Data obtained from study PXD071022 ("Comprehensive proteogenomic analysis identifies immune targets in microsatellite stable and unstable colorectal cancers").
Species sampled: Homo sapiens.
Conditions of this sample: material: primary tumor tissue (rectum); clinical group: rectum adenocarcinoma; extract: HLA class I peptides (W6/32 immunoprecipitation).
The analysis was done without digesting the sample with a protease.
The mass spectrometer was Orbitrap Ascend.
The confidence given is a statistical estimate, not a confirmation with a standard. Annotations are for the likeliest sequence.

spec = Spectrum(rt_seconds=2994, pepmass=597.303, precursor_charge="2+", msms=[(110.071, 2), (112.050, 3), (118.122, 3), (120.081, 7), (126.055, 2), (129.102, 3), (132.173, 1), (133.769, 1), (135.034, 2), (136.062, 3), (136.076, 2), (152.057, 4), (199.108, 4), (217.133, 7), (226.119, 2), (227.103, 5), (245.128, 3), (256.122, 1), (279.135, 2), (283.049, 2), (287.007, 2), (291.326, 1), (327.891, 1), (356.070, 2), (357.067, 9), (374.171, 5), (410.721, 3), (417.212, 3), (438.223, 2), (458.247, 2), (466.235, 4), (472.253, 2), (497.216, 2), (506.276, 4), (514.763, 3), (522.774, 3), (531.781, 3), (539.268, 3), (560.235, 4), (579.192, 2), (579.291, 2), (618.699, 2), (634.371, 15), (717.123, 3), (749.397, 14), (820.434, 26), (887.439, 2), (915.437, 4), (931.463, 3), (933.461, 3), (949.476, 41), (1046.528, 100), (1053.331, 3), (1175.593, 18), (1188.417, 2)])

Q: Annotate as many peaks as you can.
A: 1046.528 y9; 949.476 y8; 820.434 y7; 634.371 y5; 749.397 y6; 217.133 a2; 120.081 imm(F); 374.171 b3; 227.103 PE internal; 466.235 y8-H2O++; 506.276 y4; 560.235 b5; 199.108 PE-CO internal; 522.774 b9++; 245.128 b2; 410.721 y7++; 514.763 y9-H2O++; 931.463 y8-H2O; 472.253 b8++

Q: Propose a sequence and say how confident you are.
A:
- FPEADKVRTM [very high, 99%]

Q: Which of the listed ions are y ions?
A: y4, y5, y6, y7, y8 and y9.

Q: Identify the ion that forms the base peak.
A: m/z 1046.528 is assigned as y9, that is, the last 9 residues (PEADKVRTM), charge 1+.